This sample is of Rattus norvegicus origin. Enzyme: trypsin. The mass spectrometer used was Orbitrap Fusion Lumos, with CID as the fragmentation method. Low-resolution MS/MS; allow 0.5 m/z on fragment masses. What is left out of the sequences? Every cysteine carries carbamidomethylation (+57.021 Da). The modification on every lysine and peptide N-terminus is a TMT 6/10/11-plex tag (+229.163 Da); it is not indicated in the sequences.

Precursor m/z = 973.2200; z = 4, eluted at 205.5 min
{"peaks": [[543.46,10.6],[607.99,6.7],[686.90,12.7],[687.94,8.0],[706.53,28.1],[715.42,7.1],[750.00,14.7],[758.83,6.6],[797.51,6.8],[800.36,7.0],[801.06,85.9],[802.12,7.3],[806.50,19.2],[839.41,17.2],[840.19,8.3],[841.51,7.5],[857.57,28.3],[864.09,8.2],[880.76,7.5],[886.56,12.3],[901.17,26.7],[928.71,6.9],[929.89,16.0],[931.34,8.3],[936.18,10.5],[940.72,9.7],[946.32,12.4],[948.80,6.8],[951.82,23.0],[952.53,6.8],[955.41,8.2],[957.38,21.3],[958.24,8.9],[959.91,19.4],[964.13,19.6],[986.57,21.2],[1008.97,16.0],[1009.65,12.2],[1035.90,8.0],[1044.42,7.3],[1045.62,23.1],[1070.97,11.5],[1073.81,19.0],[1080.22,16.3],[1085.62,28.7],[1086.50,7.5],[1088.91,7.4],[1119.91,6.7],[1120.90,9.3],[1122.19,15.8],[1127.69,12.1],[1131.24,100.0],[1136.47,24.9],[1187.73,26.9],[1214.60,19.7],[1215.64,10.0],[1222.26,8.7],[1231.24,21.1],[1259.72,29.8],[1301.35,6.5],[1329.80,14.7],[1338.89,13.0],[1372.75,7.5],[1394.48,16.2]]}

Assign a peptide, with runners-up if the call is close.
STYEEFVEGTGSLDEDTSLPEGLQDWNKER (confidence 0.99)

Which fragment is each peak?
* 1131.24 = y17++
* 801.06 = y11++
* 1259.72 = y20++
* 1085.62 = b7+
* 857.57 = y12++
* 1187.73 = y18++ or y7-NH3+
* 901.17 = y13++
* 1045.62 = b17++
* 951.82 = y14++
* 986.57 = b6+
* 1231.24 = y19++
* 1214.60 = b8+
* 1073.81 = y16++
* 839.41 = b5+
* 1080.22 = b18-H2O++
* 1008.97 = y15++
* 1338.89 = y22++
* 1215.64 = b8+ isotope
* 1372.75 = b10+
* 1086.50 = b7+ isotope
* 1088.91 = b18++
* 928.71 = b15-H2O++
* 1301.35 = y21-H2O++

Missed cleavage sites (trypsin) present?
Count: 1. Location: after K28.

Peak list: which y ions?
y11, y12, y13, y14, y15, y16, y17, y19, y20 and y22.

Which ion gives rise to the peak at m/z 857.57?
At m/z 857.57: y12++, corresponding to the last 12 residues (LPEGLQDWNKER), charge 2+.

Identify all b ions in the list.
b5, b6, b7, b8, b10, b17 and b18.